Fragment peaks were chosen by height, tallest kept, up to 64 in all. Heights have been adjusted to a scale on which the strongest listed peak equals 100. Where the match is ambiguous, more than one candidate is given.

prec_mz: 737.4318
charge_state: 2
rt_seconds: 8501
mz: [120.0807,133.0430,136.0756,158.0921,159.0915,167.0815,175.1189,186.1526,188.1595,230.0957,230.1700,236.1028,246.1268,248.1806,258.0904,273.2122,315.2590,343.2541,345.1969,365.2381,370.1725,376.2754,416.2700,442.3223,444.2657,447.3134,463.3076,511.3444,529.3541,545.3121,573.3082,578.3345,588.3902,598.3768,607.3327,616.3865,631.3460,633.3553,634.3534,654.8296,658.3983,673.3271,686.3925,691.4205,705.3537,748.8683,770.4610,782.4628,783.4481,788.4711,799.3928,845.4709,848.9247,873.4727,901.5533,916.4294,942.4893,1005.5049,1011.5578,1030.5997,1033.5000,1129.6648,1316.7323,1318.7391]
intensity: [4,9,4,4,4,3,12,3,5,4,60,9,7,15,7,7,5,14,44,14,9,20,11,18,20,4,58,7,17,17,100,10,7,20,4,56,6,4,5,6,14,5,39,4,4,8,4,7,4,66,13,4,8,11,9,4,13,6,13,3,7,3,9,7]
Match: [+229.1629]-DVEIPLDSK[+229.1629]
ID confidence: very high, 99%
Mods: a TMT 6/10/11-plex tag on the N-terminus and a TMT 6/10/11-plex tag on K9; Molecular formula: C60[13C]8H114N12[15N]2O21; Explained intensity: 55%; Bonds covered: 8 of 8; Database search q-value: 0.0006; Taxon: Homo sapiens; Precursor neutral mass: 1472.849 Da
Peak labels: 376.28 (y1) | 463.31 (y2) | 578.33 (y3) | 691.42 (y4) | 788.47 (y5) | 901.55 (y6) | 1030.60 (y7) | 1129.66 (y8) | 345.20 (b1) | 444.27 (b2) | 573.31 (b3) | 686.39 (b4) | 783.45 (b5) | 1011.56 (b7) | 770.46 (y5-18) | 416.27 (a2) | 545.31 (a3) | 658.40 (a4) | 230.17 (whole tag)

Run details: Sample: Homo sapiens. Experimental condition: material: lung tissue; clinical group: never-smoker lung adenocarcinoma without EGFR or ALK alteration; extract: tryptic peptides, high-pH reversed-phase fraction, global proteome; fraction: 4. Protease for the digest: trypsin. Peptides were fragmented with HCD and the spectra were recorded on Q Exactive.